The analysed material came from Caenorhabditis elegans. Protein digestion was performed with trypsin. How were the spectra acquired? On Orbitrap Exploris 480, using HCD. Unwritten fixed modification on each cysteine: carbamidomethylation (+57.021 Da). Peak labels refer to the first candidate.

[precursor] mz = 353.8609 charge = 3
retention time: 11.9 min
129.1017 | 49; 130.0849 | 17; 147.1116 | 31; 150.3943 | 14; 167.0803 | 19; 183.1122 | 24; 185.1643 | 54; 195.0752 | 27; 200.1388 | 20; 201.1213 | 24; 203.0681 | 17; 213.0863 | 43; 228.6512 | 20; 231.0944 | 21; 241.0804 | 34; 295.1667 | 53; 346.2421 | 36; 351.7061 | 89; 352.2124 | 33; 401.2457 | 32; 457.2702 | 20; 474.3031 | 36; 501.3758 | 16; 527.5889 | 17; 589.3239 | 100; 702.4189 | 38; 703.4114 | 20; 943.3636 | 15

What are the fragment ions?
129.1017 is y1-H2O+, 130.0849 is y1-NH3+, 147.1116 is y1+, 200.1388 is internal AK, 231.0944 is a2+, 241.0804 is b2-H2O+, 295.1667 is y5++, 346.2421 is y3+, 351.7061 is y6++, 401.2457 is y7++, 457.2702 is y4-NH3+, 474.3031 is y4+, 589.3239 is y5+, 702.4189 is y6+

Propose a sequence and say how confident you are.
EEVLDQAKK (firm)

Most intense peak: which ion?
m/z 589.3239 corresponds to y5+, i.e. the last 5 residues (DQAKK), charge 1+.

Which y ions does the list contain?
y1, y3, y4, y5, y6 and y7.